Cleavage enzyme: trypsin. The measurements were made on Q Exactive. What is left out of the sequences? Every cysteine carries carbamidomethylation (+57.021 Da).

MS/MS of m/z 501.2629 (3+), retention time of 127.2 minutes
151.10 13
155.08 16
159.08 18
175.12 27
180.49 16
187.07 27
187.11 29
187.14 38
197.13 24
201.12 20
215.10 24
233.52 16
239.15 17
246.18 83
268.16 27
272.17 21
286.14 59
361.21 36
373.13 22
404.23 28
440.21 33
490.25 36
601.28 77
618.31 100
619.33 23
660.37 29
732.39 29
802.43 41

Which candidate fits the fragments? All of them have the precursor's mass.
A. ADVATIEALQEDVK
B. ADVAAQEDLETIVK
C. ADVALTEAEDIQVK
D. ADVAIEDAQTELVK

Pick A, ADVATIEALQEDVK.

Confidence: almost certain, 99%
Ion assignments: y5 618.31, y2 246.18, y5-NH3 601.28, b3 286.14, y7 802.43, y4 490.25, y3 361.21, b5-H2O 440.21, internal-DV-CO 187.11, b2 187.07, internal-DV 215.10, internal-QED 373.13, a2 159.08